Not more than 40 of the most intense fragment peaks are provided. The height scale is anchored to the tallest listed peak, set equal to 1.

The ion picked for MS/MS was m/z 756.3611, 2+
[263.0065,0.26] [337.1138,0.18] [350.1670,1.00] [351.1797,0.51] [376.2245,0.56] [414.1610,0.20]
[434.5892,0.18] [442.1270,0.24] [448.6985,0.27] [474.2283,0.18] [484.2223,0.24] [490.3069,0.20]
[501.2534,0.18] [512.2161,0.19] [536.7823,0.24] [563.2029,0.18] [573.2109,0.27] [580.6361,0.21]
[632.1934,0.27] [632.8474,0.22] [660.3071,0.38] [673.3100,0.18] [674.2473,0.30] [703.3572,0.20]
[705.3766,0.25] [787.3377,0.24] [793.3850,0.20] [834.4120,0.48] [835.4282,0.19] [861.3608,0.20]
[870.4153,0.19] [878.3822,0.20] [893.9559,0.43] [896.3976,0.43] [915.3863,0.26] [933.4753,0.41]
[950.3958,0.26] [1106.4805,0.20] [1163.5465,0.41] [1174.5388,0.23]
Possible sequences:
  VLYLTDEVNDPSF, probability 80%
Ion assignments: {"y3": 350.1670, "b3": 376.2245, "b7": 834.4120, "b8": 933.4753, "y6-H2O": 660.3071, "b6": 705.3766}

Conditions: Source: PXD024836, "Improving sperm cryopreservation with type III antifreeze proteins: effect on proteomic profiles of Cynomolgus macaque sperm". Recorded for this sample: organism: Macaca fascicularis; material: sperm. For digestion, trypsin was used. Instrument: timsTOF Pro.